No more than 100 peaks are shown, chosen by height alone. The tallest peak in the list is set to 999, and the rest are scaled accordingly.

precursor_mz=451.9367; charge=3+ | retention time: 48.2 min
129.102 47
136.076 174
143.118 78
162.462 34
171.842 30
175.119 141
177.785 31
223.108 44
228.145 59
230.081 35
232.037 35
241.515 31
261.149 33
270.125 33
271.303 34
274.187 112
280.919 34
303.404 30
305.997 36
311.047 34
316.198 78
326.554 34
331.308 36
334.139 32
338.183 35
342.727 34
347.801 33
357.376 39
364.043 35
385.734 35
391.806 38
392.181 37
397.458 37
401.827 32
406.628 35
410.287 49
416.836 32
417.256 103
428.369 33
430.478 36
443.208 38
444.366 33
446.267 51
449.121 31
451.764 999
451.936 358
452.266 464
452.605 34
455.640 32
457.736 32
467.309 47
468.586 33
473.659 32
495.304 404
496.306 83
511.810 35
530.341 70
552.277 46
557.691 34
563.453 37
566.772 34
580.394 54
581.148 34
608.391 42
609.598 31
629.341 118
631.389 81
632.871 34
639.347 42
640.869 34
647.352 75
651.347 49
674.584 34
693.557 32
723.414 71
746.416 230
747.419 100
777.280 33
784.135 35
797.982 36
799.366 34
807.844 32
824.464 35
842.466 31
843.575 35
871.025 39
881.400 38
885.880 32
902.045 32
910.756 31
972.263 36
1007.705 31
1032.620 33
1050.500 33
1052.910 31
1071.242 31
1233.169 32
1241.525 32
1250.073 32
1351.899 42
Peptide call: RAPLGIDTINKR
Reliability: 99%
Mods: none
Molecular formula: C58H104N20O17
Intensity explained: 37%
Bonds covered: 7 of 11
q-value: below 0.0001
Organism: Chlamydomonas reinhardtii
Annotation: 175.119 -> y(1)+, 228.145 -> b(2)+, 316.198 -> y(5)++, 417.256 -> y(3)+, 451.936 -> parent+++, 452.266 -> parent+++ isotope, 452.605 -> parent+++ 2nd isotope, 467.309 -> a(5)+, 495.304 -> b(5)+, 496.306 -> b(5)+ isotope, 530.341 -> y(4)+, 580.394 -> a(6)+, 608.391 -> b(6)+, 631.389 -> y(5)+, 723.414 -> b(7)+, 746.416 -> y(6)+, 747.419 -> y(6)+ isotope, 824.464 -> b(8)+, 842.466 -> y(7)-NH3+

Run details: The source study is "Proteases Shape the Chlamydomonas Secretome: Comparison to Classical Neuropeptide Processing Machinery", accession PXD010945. The sample was prepared from Chlamydomonas reinhardtii. Sample details: material: soluble secretome of mating gametes; extract: SDS-PAGE gel slice, tryptic digest. Digested with trypsin. The mass spectrometer used for acquisition was Orbitrap Fusion.